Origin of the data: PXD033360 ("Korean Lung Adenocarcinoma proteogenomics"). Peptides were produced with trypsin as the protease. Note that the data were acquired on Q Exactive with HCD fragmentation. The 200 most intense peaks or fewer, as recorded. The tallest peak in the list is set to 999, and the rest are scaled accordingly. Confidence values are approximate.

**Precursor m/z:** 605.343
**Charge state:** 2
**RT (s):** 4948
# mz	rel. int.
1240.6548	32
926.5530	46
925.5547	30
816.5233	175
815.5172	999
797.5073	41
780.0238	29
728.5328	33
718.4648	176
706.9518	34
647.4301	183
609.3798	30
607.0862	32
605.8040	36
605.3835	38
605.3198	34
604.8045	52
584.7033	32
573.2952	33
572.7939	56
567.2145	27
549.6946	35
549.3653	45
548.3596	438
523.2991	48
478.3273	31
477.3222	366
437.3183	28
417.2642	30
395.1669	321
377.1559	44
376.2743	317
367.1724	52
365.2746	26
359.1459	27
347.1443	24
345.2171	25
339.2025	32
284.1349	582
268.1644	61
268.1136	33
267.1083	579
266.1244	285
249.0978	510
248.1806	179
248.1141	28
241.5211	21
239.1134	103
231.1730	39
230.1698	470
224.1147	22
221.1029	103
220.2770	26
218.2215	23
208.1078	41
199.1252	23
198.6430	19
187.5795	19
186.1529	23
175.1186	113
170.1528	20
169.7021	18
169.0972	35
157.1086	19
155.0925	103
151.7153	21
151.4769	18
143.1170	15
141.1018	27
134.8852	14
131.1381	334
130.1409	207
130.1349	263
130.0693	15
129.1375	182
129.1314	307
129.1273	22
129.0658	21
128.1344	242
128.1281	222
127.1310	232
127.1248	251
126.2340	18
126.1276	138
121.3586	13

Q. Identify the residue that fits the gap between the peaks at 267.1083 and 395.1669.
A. The distance between the peaks is 128.0586, which fits the residue mass of glutamine (Q), 128.0586.

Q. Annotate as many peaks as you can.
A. reporter at 126.1276; reporter at 127.1248; reporter at 127.1310; reporter at 128.1281; reporter at 128.1344; reporter at 129.1273; reporter at 129.1314; reporter at 129.1375; reporter at 130.1349; reporter at 130.1409; reporter at 131.1381; int(PA-28) at 141.1018; int(PA) at 169.0972; cleaved tag at 230.1698; cleaved tag M+1 at 231.1730; a2 at 239.1134; b2-18 at 249.0978; int(HQ) at 266.1244; b2 at 267.1083; b2 M+1 at 268.1136; int(PAV) at 268.1644; int(PAVA) at 339.2025; a3 at 367.1724; y1 at 376.2743; b3-18 at 377.1559; b3 at 395.1669; y2 at 477.3222; y2 M+1 at 478.3273; y3 at 548.3596; y3 M+1 at 549.3653; y4 at 647.4301; y5 at 718.4648; y6-18 at 797.5073; y6 at 815.5172; y6 M+1 at 816.5233; y7-17 at 926.5530

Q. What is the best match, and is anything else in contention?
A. [Acetyl]-SHQPAVATK[TMT6plex] - 0.99

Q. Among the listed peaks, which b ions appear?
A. b2 and b3.

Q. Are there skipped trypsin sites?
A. Missed sites: 0.

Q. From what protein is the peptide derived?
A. Isoform 2 of Metalloreductase STEAP3 (STEAP3, Q658P3-2), residues 2 to 10.

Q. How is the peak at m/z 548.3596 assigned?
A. m/z 548.3596 = y3; the last 3 residues (ATK), charge 1+.